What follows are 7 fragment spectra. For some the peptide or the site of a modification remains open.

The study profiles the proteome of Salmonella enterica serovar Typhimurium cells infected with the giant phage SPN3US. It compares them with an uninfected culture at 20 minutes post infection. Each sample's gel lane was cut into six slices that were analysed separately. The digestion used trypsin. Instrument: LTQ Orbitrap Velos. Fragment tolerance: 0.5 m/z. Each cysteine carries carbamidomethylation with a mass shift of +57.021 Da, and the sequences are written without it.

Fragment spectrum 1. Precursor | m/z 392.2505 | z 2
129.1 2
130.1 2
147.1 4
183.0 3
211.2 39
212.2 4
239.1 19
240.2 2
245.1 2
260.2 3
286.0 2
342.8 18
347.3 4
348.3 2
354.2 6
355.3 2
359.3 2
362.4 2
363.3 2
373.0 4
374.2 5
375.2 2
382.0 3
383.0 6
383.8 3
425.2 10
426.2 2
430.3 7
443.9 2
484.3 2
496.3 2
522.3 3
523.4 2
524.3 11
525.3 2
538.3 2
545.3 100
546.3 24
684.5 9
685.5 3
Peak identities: none
Matches: unidentified

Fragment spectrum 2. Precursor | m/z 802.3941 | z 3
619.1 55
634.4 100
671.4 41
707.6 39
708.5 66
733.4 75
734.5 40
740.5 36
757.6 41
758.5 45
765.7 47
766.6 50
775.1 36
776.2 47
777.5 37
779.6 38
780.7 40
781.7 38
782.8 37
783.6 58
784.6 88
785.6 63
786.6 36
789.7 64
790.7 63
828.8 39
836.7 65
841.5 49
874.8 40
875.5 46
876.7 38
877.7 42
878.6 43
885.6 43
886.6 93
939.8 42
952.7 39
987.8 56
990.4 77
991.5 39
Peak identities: 634.4 y6+, 733.4 y7+, 875.5 y9+, 990.4 y10+, 841.5 b7+, 708.5 b12++, 886.6 b16++, 987.8 b18++, 734.5 y7+ isotope, 991.5 y10+ isotope
Matches:
* RPDLMIDGP[+15.9949]LQYDAAVMADVAK: 0.20
* RPDLM[+15.9949]IDGPLQYDAAVMADVAK: 0.15
* other: 0.65

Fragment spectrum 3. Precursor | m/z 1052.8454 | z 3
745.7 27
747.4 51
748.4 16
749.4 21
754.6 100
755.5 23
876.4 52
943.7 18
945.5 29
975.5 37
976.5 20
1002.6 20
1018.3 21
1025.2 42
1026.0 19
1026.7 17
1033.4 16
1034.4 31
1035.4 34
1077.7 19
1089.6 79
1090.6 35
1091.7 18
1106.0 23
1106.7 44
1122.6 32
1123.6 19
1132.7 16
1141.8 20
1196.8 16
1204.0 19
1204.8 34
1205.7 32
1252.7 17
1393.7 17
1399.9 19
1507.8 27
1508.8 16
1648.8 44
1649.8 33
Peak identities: none
Matches: no peptide assigned

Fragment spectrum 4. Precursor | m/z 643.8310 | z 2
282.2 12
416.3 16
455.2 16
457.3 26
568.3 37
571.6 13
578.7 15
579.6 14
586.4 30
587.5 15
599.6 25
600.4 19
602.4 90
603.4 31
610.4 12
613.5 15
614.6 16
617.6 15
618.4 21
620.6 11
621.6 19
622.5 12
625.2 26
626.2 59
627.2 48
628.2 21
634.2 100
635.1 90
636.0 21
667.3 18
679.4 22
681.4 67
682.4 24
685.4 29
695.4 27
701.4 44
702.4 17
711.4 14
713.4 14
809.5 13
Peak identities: 416.3 y3+, 602.4 y5+, 701.4 y6+, 586.4 b5+, 685.4 b6+, 455.2 b4-H2O+, 568.3 b5-H2O+, 667.3 b6-H2O+, 587.5 b5+ isotope, 603.4 y5+ isotope, 702.4 y6+ isotope
Matches:
* EVEDLVN[+0.9840]AQIR: 0.50
* EVEDLVNAQ[+0.9840]IR: 0.05
* other: 0.45

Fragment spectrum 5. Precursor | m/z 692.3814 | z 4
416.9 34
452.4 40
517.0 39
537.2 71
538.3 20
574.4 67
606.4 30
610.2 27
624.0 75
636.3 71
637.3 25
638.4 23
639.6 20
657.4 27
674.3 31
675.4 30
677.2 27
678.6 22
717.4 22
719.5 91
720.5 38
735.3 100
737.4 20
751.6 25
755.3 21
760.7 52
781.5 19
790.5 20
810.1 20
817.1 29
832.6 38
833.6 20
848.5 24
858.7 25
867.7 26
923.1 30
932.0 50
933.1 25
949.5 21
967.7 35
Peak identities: 537.2 y4+, 636.3 y5+, 832.6 y7+, 416.9 y7++, 517.0 y9++, 858.7 y16++, 781.5 b7+, 538.3 y4+ isotope, 637.3 y5+ isotope, 833.6 y7+ isotope
Matches:
* DPALDLRNVGVAVPYGPVTVPVQHPR: 0.35
* other: 0.65

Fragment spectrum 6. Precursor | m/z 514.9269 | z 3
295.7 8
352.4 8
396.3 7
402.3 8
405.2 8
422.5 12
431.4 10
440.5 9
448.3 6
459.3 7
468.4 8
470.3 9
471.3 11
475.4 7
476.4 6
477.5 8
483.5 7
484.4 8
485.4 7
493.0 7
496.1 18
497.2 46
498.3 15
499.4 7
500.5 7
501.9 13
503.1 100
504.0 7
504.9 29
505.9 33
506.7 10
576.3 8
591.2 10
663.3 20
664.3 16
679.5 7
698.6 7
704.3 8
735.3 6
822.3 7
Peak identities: none
Matches: no peptide assigned

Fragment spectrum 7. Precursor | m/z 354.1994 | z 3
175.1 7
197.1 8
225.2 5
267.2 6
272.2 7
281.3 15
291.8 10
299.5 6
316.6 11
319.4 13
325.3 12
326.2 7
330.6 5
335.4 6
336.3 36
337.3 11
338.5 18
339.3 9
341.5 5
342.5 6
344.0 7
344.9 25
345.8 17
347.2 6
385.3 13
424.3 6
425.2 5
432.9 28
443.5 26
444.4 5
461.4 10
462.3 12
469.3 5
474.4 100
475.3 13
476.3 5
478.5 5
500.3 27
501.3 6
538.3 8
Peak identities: 175.1 y1+, 272.2 y2+, 385.3 y3+, 500.3 y4+, 319.4 y5++, 432.9 y8++, 461.4 y9++, 197.1 b2+, 424.3 b5+, 281.3 b6++, 325.3 a4+, 501.3 y4+ isotope
Matches:
* [+26.0157]-IGGVAHDLPR: 0.70
* other: 0.30